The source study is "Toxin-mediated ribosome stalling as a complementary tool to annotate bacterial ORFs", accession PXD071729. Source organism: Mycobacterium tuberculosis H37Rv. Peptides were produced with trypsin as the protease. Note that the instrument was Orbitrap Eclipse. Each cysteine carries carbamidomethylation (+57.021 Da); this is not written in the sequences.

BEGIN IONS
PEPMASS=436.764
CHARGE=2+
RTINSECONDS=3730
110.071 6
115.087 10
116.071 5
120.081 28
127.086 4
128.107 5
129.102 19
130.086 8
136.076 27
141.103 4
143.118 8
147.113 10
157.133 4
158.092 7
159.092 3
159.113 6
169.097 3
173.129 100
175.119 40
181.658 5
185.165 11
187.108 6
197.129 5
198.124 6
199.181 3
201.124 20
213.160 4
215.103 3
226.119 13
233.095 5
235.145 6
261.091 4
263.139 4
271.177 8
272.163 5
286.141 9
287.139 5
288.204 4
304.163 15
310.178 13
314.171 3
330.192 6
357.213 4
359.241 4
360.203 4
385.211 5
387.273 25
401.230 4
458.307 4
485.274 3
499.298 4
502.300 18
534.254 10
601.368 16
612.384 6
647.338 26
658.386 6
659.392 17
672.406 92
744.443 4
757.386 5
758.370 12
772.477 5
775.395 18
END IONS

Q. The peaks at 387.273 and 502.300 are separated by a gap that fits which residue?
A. The spacing of 115.027 matches aspartate (D), whose residue mass is 115.027.

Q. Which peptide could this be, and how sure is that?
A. TVAVDVLR 0.99

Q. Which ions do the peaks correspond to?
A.
  175.119 y1
  288.204 y2
  387.273 y3
  502.300 y4
  601.368 y5
  672.406 y6
  201.124 b2
  272.163 b3
  158.092 y1-NH3
  271.177 y2-NH3
  485.274 y4-NH3
  173.129 a2
  185.165 VL-CO internal
  187.108 VD-CO internal
  213.160 VL internal
  215.103 VD internal
  286.141 AVD internal
  314.171 VDV internal
  385.211 VAVD internal

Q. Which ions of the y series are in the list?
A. y1, y2, y3, y4, y5 and y6.